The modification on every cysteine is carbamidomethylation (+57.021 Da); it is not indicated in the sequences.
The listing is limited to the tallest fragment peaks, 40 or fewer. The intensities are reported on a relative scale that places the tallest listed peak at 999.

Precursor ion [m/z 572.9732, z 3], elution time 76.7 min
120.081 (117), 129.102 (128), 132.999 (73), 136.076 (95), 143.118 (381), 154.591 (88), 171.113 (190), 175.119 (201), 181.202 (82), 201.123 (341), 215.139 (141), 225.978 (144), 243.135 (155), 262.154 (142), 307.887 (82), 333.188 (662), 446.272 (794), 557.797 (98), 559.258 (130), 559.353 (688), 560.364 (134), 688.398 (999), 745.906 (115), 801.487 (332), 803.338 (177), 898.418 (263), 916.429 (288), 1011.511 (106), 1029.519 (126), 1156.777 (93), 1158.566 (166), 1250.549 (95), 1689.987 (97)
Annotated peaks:
  143.12 a2
  171.11 b2
  175.12 y1
  215.14 internal TL
  243.14 internal IE
  262.15 y2
  333.19 y3
  446.27 y4
  559.35 y5
  688.40 y6
  801.49 y7
  803.34 b8
  898.42 b9-H2O
  916.43 b9
  1011.51 b10-H2O
  1029.52 b10
  1158.57 b11
Best candidate: GLGTEEDTLIEILASR
P(correct): 0.99
Modifications: none
Molecular formula: C73H125N19O28
Precursor mass error: +2.1 ppm
Share of listed intensity explained: 75%
Observed mass: 1715.898 Da
Residues the ladder does not order: G1-L2, G3-T8

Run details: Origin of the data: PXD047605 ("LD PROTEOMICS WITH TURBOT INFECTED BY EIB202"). The sample was sourced from Scophthalmus maximus. Liver homogenised in sucrose buffer, lipid droplets purified by ultracentrifugation and washing, proteins extracted; 4D label-free LC-MS/MS on Q Exactive HF. The peptides result from digestion with trypsin. Acquisition details: instrument Q Exactive HF, fragmentation HCD.